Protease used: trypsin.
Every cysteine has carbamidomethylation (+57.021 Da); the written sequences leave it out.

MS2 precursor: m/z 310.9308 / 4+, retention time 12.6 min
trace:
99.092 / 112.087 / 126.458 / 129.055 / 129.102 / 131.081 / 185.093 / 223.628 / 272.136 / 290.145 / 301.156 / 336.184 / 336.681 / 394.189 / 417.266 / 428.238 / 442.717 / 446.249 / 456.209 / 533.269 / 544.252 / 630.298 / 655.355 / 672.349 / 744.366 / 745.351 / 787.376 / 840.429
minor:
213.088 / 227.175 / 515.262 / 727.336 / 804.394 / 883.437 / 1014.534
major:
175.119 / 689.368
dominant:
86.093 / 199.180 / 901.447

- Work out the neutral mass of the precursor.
  Result 1239.694 Da; calc: (m/z − 1.00728) × 4.

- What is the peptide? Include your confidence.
  LILPDKDRDR
Conf.: near certain, 99%

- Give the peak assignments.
  112.087 Imm-R-17, 175.119 y1, 185.093 internal PD-28, 199.180 a2, 213.088 internal PD, 223.628 y3^2, 227.175 b2, 272.136 y2-18, 290.145 y2, 301.156 y7^3, 336.184 y5-18^2, 394.189 y6-17^2, 428.238 y3-18, 442.717 y7-17^2, 446.249 y3, 456.209 internal PDKD, 544.252 y4-17, 672.349 y5-17, 689.368 y5, 727.336 internal PDKDRD, 787.376 y6-17, 804.394 y6, 883.437 y7-18, 901.447 y7, 1014.534 y8

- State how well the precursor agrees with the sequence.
  With a calculated m/z of 310.9307, the error comes to +0.4 ppm.